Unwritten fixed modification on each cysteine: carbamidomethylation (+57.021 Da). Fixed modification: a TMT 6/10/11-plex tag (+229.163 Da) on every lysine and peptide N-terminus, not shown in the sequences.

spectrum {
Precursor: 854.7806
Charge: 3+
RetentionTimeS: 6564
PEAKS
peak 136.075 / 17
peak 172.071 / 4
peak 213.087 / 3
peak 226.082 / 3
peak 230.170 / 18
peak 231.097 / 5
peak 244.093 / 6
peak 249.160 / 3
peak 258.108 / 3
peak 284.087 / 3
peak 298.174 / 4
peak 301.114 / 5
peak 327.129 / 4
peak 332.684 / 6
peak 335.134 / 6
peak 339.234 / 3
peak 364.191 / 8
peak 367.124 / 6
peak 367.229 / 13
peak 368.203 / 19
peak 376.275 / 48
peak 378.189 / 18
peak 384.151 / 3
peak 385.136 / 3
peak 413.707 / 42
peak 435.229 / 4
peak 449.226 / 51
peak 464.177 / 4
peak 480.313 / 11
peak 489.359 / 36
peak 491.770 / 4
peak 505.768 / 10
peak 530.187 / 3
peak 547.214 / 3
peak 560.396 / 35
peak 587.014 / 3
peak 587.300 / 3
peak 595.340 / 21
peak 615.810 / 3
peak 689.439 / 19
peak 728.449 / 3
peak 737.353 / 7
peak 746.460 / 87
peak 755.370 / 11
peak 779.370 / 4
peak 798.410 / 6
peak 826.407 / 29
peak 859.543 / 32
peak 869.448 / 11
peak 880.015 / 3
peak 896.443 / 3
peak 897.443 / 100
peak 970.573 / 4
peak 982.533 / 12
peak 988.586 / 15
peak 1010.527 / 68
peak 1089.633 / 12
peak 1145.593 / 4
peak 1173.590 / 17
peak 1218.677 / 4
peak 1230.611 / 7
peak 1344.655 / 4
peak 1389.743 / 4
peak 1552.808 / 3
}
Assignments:
ion	m/z
y1 +K	376.275
y2 +L	489.359
y3 +A	560.396
y4 +E	689.439
y5 +G	746.460
y6 +I	859.543
y7 +E	988.586
y8 +T	1089.633
y9 +E	1218.677
y11 +GN	1389.743
y12 +Y	1552.808
b1 +H	367.229
b2 +I	480.313
b3 +D	595.340
b3 2+	298.174
b4 +C	755.370
b4 2+	378.189
b5 +A	826.407
b5 2+	413.707
b6 +A	897.443
b6 2+	449.226
b7 +I	1010.527
b7 2+	505.768
b8 +Y	1173.590
b8 2+	587.300
b9 +G	1230.611
b9 2+	615.810
b10 +N	1344.655
b11 2+ +E	737.353
y5-H2O	728.449
y7-H2O	970.573
b12-NH3 2+	779.370
a1	339.234
a5	798.410
a6	869.448
a7	982.533
a8	1145.593
GN internal	172.071
ET-H2O internal	213.087
NE-H2O internal	226.082
ET internal	231.097
NE internal	244.093
GEA internal	258.108
GNE internal	301.114
YGN internal	335.134
YGNE internal	464.177
imm Y	136.075
intact tag	230.170
Peptide: HIDCAAIYGNETEIGEALK
Chance of being right: 99%
Monoisotopic mass: 2561.3201 Da | Error: -0.1 ppm | Share of listed intensity explained: 92% | Cleavages seen: 18 of 18 | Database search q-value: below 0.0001 | Organism: Felis catus

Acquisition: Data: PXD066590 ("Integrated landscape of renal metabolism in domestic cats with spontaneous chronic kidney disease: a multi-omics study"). Sample source (organism): Felis catus. Recorded for this sample: material: kidney medulla. Digestion was done with trypsin. The mass spectrometer used for acquisition was Orbitrap Fusion Lumos.